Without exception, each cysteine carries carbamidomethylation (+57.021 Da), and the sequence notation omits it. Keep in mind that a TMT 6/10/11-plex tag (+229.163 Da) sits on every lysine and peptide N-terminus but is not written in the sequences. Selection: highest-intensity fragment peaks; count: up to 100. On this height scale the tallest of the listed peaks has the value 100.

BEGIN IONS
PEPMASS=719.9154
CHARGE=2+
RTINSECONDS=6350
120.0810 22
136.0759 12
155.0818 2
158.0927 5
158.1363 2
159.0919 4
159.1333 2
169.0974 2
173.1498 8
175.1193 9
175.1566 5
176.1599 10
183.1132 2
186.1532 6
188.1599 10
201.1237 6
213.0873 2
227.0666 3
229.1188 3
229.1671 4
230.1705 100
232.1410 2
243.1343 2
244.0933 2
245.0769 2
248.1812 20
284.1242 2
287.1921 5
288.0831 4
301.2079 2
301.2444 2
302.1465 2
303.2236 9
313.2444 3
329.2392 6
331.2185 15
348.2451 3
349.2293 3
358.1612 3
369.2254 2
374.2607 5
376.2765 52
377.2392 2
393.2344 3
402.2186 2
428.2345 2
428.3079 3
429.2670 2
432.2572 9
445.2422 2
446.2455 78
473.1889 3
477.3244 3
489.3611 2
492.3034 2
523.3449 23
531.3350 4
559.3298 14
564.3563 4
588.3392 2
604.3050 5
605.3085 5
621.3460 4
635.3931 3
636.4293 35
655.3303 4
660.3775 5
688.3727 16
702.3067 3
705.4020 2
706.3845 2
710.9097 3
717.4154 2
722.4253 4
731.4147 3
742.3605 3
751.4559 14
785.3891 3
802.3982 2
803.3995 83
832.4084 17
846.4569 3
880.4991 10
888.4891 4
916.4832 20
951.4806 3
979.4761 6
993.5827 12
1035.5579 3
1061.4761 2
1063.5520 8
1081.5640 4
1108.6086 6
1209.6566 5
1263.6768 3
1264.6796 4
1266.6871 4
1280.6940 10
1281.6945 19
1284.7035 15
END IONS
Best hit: TDIEDLFK [very high, 99%]
PTMs: only the fixed ones
Matched intensity: 64%
Bond coverage: 7 of 7
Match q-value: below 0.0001
From protein: 1-phosphatidylinositol 4,5-bisphosphate phosphodiesterase (Plcb4, Q91UZ1)
Residues the ladder does not order: none
Peak identities:
| m/z | ion |
|---|---|
| 120.08 | Imm-F |
| 201.12 | DI-CO internal |
| 227.07 | ED-H2O internal |
| 229.12 | DI internal |
| 230.17 | tag ion |
| 243.13 | IE internal |
| 245.08 | ED internal |
| 303.22 | a1+ |
| 331.22 | b1+ |
| 358.16 | DIE internal |
| 376.28 | y1+ |
| 428.23 | b2-H2O+ |
| 446.25 | b2+ |
| 473.19 | DIED internal |
| 523.34 | y2+ |
| 531.34 | a3+ |
| 559.33 | b3+ |
| 636.43 | y3+ |
| 660.38 | a4+ |
| 688.37 | b4+ |
| 710.91 | prec-H2O++ |
| 751.46 | y4+ |
| 785.39 | b5-H2O+ |
| 803.40 | b5+ |
| 880.50 | y5+ |
| 888.49 | a6+ |
| 916.48 | b6+ |
| 993.58 | y6+ |
| 1035.56 | a7+ |
| 1063.55 | b7+ |
| 1108.61 | y7+ |

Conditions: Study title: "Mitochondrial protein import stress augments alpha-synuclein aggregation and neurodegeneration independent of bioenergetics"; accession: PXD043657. The sample is from Mus musculus. Experimental condition: material: spinal cord, Triton X-100 insoluble fraction; extract: 0.5% Triton X-100 insoluble fraction. The proteins had been digested by trypsin. Instrument of acquisition: Orbitrap Fusion Lumos.